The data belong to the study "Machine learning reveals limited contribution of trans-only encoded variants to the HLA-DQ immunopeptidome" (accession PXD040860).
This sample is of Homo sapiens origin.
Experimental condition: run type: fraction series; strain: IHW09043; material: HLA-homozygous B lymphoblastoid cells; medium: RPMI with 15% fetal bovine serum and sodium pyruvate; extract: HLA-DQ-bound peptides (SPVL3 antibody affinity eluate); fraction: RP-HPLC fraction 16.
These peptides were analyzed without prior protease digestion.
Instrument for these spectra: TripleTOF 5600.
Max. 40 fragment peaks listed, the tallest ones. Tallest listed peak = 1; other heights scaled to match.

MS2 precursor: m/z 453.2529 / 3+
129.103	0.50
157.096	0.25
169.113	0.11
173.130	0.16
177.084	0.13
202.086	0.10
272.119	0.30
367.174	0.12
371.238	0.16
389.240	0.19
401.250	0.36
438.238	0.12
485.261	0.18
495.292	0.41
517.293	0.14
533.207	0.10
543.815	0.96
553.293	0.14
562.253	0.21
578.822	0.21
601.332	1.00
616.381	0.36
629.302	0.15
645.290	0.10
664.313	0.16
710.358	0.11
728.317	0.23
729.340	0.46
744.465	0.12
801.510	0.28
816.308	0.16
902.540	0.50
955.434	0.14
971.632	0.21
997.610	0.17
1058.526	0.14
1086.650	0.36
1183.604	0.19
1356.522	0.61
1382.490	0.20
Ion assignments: 389.24 [y(3)], 517.29 [y(4)], 616.38 [y(5)], 744.47 [y(6)], 801.51 [y(7)], 401.25 [y(7)²⁺], 902.54 [y(8)], 495.29 [y(9)²⁺], 1086.65 [y(10)], 543.82 [y(10)²⁺], 601.33 [y(11)²⁺], 157.10 [b(2)], 272.12 [b(3)], 485.26 [b(10)²⁺], 1183.60 [b(12)], 371.24 [y(3)-H2O], 129.10 [a(2)]
Top hit: GVDPSTGKVQLTR - almost certain, 99%
Explained intensity: 60% | Bonds covered: 10 of 12 | Protein match: Synaptotagmin-11 (SYT11, Q9BT88) | Position in protein: 267-279 | Taxon: Homo sapiens | Measured neutral mass: 1356.737 Da